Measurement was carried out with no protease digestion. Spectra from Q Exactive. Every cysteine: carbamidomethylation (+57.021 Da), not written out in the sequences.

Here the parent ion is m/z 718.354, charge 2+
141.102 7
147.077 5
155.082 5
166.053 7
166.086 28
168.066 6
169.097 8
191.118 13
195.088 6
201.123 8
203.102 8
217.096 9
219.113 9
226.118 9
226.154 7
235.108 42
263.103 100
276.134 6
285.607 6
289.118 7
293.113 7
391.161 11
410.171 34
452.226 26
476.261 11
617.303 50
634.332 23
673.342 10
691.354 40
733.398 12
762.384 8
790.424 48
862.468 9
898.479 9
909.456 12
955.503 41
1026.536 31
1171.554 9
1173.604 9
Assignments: [(141.10, "internal PA-CO"), (155.08, "internal GP"), (166.09, "y1+"), (169.10, "internal PA"), (191.12, "internal FA-CO"), (195.09, "internal HG"), (219.11, "internal FA"), (226.12, "internal AGP"), (235.11, "a2+"), (263.10, "b2+"), (276.13, "internal FAG"), (391.16, "internal DFAG"), (410.17, "b3+"), (476.26, "internal PAIHG"), (617.30, "y6+"), (898.48, "y9+"), (955.50, "y10+"), (1026.54, "y11+"), (1171.55, "b12+"), (1173.60, "y12+")]
Peptide: FDFAGPAIHGSAVF
Posterior probability: 0.99
PTMs: none
Monoisotopic mass: 1434.6932 Da
Bond coverage: 7 of 13
Protein: Non-selective voltage-gated ion channel VDAC2 (Vdac2, Q60930)
Position in protein: 143-156
Organism: Mus musculus